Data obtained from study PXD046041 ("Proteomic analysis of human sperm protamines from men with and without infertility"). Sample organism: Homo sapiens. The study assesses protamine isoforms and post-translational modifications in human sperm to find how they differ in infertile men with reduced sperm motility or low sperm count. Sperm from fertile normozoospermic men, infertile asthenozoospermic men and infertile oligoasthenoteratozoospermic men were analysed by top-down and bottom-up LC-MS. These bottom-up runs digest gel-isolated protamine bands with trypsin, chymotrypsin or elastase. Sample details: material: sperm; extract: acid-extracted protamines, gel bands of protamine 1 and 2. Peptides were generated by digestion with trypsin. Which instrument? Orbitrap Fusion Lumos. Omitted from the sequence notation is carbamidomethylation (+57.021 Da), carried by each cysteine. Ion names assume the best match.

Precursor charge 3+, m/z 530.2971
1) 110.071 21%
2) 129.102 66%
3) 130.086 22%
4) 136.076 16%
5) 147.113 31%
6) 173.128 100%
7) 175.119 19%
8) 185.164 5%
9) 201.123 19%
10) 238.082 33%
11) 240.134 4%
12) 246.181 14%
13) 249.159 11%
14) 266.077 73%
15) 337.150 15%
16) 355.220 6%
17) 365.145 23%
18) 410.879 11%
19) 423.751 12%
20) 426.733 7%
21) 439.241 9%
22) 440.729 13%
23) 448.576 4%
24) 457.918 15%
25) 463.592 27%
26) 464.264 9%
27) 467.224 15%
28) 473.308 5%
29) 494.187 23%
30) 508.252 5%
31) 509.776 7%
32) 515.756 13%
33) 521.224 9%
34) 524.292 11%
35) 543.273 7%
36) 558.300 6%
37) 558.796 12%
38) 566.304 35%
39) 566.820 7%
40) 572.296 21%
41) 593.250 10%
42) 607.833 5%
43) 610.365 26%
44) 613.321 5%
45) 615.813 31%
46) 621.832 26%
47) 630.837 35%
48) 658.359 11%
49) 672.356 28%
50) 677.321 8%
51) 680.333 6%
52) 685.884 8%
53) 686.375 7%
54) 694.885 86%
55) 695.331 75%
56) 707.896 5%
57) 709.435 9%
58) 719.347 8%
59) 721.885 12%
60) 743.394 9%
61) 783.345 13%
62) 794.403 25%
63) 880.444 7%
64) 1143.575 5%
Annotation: 110.07 = immonium H | 129.10 = y1-H2O+ | 130.09 = y1-NH3+ | 147.11 = y1+ | 173.13 = a2+ | 201.12 = b2+ | 246.18 = y2+ | 355.22 = y6++ | 423.75 = y7++ | 440.73 = b8++ | 463.59 = y12+++ | 464.26 = internal VHNL | 473.31 = y4+ | 509.78 = y9++ | 524.29 = p-H2O+++ | 558.80 = b10++ | 610.37 = y5+ | 615.81 = b11++ | 621.83 = y11-H2O++ | 630.84 = y11++ | 672.36 = b12++ | 685.88 = y12-H2O++ | 686.38 = y12-NH3++ | 694.89 = y12++ | 709.44 = y6+ | 721.89 = b13++ | 743.39 = b7+ | 880.44 = b8+
Candidates, best first:
* SIKELGDHVHNLVK (secure)
PTMs: none
Chemical formula: C70H117N21O21
Theoretical neutral mass: 1587.8733 Da
Error: -2.4 ppm
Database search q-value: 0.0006
Source protein: Ferritin, mitochondrial (FTMT, Q8N4E7)
Species: Homo sapiens
Precursor neutral mass: 1587.869 Da